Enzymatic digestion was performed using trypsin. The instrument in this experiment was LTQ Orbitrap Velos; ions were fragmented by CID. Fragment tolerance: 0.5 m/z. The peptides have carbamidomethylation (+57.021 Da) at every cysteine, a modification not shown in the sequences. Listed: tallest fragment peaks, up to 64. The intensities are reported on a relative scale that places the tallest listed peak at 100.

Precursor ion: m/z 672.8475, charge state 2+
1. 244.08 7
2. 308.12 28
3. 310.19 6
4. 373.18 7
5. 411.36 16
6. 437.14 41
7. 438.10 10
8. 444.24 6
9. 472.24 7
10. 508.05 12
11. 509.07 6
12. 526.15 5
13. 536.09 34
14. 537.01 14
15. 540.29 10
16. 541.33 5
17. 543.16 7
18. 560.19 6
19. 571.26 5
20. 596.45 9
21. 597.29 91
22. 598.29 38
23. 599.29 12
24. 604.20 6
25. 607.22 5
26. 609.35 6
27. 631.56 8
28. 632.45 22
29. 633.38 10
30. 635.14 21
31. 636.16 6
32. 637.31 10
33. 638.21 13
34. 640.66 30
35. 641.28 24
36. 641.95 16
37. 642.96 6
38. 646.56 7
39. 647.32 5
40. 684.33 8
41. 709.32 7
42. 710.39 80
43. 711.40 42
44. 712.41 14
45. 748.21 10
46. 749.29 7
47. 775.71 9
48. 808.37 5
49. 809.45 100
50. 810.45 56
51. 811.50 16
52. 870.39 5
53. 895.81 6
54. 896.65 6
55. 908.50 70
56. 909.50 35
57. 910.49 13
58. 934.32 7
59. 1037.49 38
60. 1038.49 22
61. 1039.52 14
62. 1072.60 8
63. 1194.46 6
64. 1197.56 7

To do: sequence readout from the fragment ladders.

At charge 2+, a precursor m/z of 672.8475 gives a neutral mass of 1343.680 Da.

y-ion series, C-terminus onward, starting at 19.018 (water plus a proton):
y(n) 411.36: +392.34 = a gap, left open
y(n) 540.29: +128.93 = E
y(n) 597.29: +57.00 = G
y(n) 710.39: +113.10 = L/I
y(n) 809.45: +99.06 = V
y(n) 908.50: +99.05 = V
y(n) 1037.49: +128.99 = E
y(n) 1197.56: +160.07 = C(+57.02)
Last y ion to MH+: 147.13 = maybe F, or M(+15.99)

The b series goes from the N-terminus, and its starting value is a proton (1.007):
b2 308.12: +307.11 = maybe C(+57.02) + F, or C(+57.02) + M(+15.99); order not shown
b3 437.14: +129.02 = E
b4 536.09: +98.95 = V
b5 635.14: +99.05 = V
b6 748.21: +113.07 = L/I
b(n) 934.32: +186.11 = maybe W, or A + D, or E + G, or S + V; order not shown
b(n) 1194.46: +260.14 = maybe E + M, or F + L/I, or L/I + M(+15.99), or P + Y; order not shown
Final b -> MH+ less water: 132.22 = a gap, left open

These singly charged ions give only part of the sequence: <gap 147.13>CEVVLGE<gap 260.14><gap 132.22>. L = Leu or Ile.

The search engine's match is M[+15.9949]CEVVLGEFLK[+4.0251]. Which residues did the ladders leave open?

The gap of 147.13 is M[+15.9949], calculated 147.035.
The gap of 260.14 is FL, calculated 260.152.
The gap of 132.22 is K[+4.0251], calculated 132.120.
The peptide's calculated mass is 1343.677 Da.

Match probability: 0.99
Peak labels:
411.36 y3
540.29 y4
597.29 y5
710.39 y6
809.45 y7
908.50 y8
1037.49 y9
1197.56 y10
308.12 b2
437.14 b3
536.09 b4
635.14 b5
748.21 b6
934.32 b8
1194.46 b10
508.05 a4
607.22 a5
438.10 b3 isotope
537.01 b4 isotope
598.29 y5 isotope
636.16 b5 isotope
711.40 y6 isotope
810.45 y7 isotope
909.50 y8 isotope
1038.49 y9 isotope